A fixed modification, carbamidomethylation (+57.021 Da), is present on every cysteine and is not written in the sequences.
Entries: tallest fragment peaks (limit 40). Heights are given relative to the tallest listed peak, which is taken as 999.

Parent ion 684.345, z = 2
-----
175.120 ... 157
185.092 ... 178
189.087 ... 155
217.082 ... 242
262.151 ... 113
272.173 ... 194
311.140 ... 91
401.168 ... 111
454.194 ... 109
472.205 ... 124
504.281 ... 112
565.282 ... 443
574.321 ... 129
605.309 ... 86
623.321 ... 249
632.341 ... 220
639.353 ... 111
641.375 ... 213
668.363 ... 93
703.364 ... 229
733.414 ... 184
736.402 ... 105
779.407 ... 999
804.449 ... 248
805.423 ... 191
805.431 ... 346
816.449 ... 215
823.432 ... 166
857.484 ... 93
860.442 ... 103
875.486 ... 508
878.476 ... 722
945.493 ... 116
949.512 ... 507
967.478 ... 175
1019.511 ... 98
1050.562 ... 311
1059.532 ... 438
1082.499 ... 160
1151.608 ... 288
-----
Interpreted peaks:
175.120,y1
189.087,a2
217.082,b2
262.151,y2
401.168,b4-18
472.205,b5-18
504.281,y4
632.341,y5
779.407,y6
878.476,y7
949.512,y8
1050.562,y9
1151.608,y10
Leading candidate: SETTAVFQLESR
P(correct): 99%
Modifications: none; Calculated mass: 1366.6729 Da; Share of listed intensity explained: 44%; Bonds covered: 9 of 11; Precursor neutral mass: 1366.675 Da; Order not shown by the fragments: S1-E2, L9-E10

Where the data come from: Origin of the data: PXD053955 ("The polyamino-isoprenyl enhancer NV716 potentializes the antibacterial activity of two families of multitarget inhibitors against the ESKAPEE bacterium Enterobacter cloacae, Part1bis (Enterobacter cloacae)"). The biological source of the sample is Enterobacter cloacae. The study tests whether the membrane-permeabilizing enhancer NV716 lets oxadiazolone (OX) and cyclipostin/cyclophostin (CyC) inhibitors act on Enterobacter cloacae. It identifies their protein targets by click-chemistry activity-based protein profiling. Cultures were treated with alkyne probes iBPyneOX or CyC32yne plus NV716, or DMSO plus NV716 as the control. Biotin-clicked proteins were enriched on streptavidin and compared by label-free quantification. The sample: strain: ATCC 23355; material: cell lysate; extract: streptavidin enrichment of click-labelled proteins. The digestion used trypsin. The peptides were measured on Q Exactive Plus. Multiply charged fragments may be listed at their singly charged m/z, since the data were charge-deconvoluted.